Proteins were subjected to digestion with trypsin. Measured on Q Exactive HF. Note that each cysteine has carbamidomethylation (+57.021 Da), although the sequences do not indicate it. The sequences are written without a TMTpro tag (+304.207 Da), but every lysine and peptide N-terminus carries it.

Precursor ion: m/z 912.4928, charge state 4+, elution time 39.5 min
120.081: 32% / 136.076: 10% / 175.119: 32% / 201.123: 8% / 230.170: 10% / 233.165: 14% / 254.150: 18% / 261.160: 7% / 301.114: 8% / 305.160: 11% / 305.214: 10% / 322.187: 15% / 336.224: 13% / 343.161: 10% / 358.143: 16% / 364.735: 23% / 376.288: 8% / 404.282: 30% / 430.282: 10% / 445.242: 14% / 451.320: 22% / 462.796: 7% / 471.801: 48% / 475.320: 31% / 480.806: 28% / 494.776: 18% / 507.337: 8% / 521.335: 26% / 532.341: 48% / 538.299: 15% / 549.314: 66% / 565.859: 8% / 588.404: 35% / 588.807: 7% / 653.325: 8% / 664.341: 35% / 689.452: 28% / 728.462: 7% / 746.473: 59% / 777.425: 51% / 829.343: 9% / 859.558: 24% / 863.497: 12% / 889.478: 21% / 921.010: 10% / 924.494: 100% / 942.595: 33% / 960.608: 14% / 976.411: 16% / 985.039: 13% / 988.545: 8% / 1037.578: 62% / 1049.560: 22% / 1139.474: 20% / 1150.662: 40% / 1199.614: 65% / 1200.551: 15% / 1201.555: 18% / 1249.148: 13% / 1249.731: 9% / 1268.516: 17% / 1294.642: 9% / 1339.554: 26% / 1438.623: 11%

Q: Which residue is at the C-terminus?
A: Arginine (R).

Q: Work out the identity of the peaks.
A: {"y(1) +R": 175.119, "y(2) +F": 322.187, "y(4) +NI": 549.314, "y(5) +D": 664.341, "y(6) +I": 777.425, "y(7) +F": 924.494, "y(8) +L": 1037.578, "y(9) +L": 1150.662, "y(10) +V": 1249.731, "y(21)^2+": 1294.642, "b(1) +V": 404.282, "b(2) +A": 475.320, "b(3) +L": 588.404, "b(4) +T": 689.452, "b(5) +G": 746.473, "b(6) +L": 859.558, "b(7) +T": 960.608, "b(13)^2+": 863.497, "b(14)^2+ +D": 921.010, "b(15)^2+ +Q": 985.039, "b(16)^2+ +E": 1049.560, "b(19)^2+ +GQD": 1199.614, "b(20)^2+ +V": 1249.148, "y(2)-NH3": 305.160, "b(5)-H2O": 728.462, "b(7)-H2O": 942.595, "a(1)": 376.288, "internal TV": 201.123, "internal LF-CO": 233.165, "internal LF": 261.160, "internal GQD": 301.114, "internal QDV": 343.161, "imm(F)": 120.081, "imm(Y)": 136.076, "intact tag": 305.214}

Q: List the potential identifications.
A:
* VALTGLTVAEYFRDQEGQDVLLFIDNIFR: 99%
Looks chimeric with: AGVPMEVMGLMLGEFVDDYTVR, charge 3, m/z 911.79; its peaks: b(3) 532.341, y(4) 538.299, y(5) 653.325, b(6) 889.478, b(7) 988.545, y(10) 1200.551